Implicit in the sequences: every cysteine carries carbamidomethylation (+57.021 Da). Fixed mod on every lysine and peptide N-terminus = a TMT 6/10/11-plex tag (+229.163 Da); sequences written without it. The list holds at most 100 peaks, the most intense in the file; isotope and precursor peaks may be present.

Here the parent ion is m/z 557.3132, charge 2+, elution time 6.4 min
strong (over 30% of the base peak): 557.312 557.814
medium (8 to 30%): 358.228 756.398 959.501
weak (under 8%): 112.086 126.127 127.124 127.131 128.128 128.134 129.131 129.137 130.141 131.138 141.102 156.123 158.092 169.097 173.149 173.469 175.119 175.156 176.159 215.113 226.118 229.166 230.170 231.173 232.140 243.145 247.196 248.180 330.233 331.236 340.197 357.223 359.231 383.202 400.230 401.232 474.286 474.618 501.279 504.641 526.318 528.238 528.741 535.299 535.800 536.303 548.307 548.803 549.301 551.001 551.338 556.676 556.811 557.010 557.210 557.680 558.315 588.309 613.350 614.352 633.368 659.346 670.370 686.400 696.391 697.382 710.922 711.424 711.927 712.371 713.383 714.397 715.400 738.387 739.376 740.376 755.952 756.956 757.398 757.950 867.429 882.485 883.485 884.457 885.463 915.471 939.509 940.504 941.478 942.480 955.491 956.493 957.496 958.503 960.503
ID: QPASTPAGR
Confidence: 99%
Not ruled out: none
Chemical formula: C44[13C]4H81N14[15N]O15 | Error: -2.0 ppm | Share of listed intensity explained: 78% | Backbone bonds with an ion: 7 of 8 | Taxon: Chaetomium thermophilum | Stretches of unproven order: P6-A7
Explained peaks: 557.312 [precursor++]; 557.814 [precursor++ isotope]; 756.398 [y8]; 358.228 [b1]; 757.398 [y8 isotope]; 330.233 [a1]; 230.170 [tag ion]; 714.397 [b5]; 127.131 [reporter]; 126.127 [reporter]; 127.124 [reporter]; 175.119 [y1]; 548.803 [precursor-NH3++]; 383.202 [y4-NH3]; 558.315 [precursor++ 2nd isotope]; 128.134 [reporter]; 130.141 [reporter]; 129.137 [reporter]; 131.138 [reporter]; 128.128 [reporter]; 129.131 [reporter]; 400.230 [y4]; 939.509 [b8]; 359.231 [b1 isotope]; 613.350 [b4]; 882.485 [b7]; 715.400 [b5 isotope]; 548.307 [precursor-H2O++]; 588.309 [y6]; 526.318 [b3]; 215.113 [y2-NH3]; 739.376 [y8-NH3]; 659.346 [y7]; 158.092 [y1-NH3]; 549.301 [precursor-NH3++ isotope]; 696.391 [b5-H2O]; 738.387 [y8-H2O]; 686.400 [a5]; 169.097 [PA internal]; 331.236 [a1 isotope]; 112.086 [imm R-NH3]; 614.352 [b4 isotope]; 883.485 [b7 isotope]; 232.140 [y2]; 501.279 [y5]; 231.173 [tag ion isotope]; 740.376 [y8-NH3 isotope]; 141.102 [PA-CO internal]; 401.232 [y4 isotope]; 226.118 [PAG internal]

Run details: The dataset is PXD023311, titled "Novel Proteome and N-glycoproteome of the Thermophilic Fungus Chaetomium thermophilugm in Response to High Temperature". Species: Thermochaetoides thermophila. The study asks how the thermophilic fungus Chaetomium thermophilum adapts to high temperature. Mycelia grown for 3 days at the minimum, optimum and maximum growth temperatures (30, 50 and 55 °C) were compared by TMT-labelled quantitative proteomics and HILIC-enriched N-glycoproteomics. Recorded for this sample: strain: CGMCC 3.17990; material: mycelium; medium: CCM medium; time: 3 days growth; temperature: 30, 50 and 55 °C mixed in one TMT set; fraction: 4. Digest: trypsin. Instrument = Q Exactive Plus; fragmentation = HCD.